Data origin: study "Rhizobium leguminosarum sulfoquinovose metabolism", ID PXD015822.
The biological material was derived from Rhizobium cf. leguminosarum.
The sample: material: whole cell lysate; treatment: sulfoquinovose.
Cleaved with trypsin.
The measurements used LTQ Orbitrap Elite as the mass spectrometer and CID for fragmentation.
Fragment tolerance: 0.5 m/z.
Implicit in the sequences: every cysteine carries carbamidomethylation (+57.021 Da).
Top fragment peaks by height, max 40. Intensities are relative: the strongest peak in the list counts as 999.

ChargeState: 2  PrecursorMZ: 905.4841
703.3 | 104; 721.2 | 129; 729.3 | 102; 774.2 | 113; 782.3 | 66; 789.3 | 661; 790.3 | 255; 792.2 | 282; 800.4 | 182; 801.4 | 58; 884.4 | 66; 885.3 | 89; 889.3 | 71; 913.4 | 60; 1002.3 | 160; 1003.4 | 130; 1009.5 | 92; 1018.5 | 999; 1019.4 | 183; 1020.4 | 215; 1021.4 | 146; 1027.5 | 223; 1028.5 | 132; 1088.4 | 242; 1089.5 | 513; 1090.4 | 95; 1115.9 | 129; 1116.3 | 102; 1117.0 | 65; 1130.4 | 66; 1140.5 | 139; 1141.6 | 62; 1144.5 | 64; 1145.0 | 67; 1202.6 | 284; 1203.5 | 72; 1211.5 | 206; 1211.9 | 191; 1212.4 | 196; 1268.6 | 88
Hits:
1. YESEVLAPAFTAITGIK (strong)
Theoretical neutral mass: 1808.9560 Da
Error: -1.3 ppm
Explained intensity: 40%
Backbone bonds with an ion: 5 of 16
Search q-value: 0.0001
Neutral mass: 1808.954 Da
Order not fixed by the main ion series: Y1-V5, A9-F10, T11-K17
Assignments:
703.3 | 104 (y7); 721.2 | 129 (b6); 729.3 | 102 (n/a); 774.2 | 113 (b7-H2O); 782.3 | 66 (n/a); 789.3 | 661 (n/a); 790.3 | 255 (n/a); 792.2 | 282 (b7); 800.4 | 182 (n/a); 801.4 | 58 (n/a); 884.4 | 66 (n/a); 885.3 | 89 (n/a); 889.3 | 71 (b8); 913.4 | 60 (n/a); 1002.3 | 160 (n/a); 1003.4 | 130 (n/a); 1009.5 | 92 (n/a); 1018.5 | 999 (y10); 1019.4 | 183 (y10 isotope); 1020.4 | 215 (n/a); 1021.4 | 146 (n/a); 1027.5 | 223 (n/a); 1028.5 | 132 (n/a); 1088.4 | 242 (n/a); 1089.5 | 513 (y11); 1090.4 | 95 (y11 isotope); 1115.9 | 129 (n/a); 1116.3 | 102 (n/a); 1117.0 | 65 (n/a); 1130.4 | 66 (n/a); 1140.5 | 139 (n/a); 1141.6 | 62 (n/a); 1144.5 | 64 (n/a); 1145.0 | 67 (n/a); 1202.6 | 284 (y12); 1203.5 | 72 (y12 isotope); 1211.5 | 206 (n/a); 1211.9 | 191 (n/a); 1212.4 | 196 (n/a); 1268.6 | 88 (n/a)